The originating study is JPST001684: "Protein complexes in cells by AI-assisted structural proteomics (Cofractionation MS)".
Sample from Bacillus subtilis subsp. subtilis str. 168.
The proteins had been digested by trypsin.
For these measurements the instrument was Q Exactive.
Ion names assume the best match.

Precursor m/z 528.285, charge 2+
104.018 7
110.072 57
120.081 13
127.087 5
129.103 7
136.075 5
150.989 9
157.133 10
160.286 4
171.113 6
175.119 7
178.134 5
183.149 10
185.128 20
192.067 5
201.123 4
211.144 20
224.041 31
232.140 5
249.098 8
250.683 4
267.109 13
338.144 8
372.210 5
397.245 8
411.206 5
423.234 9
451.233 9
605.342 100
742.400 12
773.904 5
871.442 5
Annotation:
y1 +R: 175.119
y2 +G: 232.140
y5 +PLY: 605.342
y6 +H: 742.400
y7 +E: 871.442
b2 +IA: 185.128
b4 +EH: 451.233
a2: 157.133
a4: 423.234
int PL-CO: 183.149
int PL: 211.144
int EH-H2O: 249.098
int EH: 267.109
int AEH: 338.144
imm. H: 110.072
imm. Y: 136.075
Proposed peptide: IAEHPLYGR (firm)
Modified residues: none
Formula: C48H74N14O13
Calculated monoisotopic mass: 1054.5560 Da
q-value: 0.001
Neutral mass: 1054.555 Da
Termini: one end was not made by the enzyme
Order taken from the database: I1-A2, P5-Y7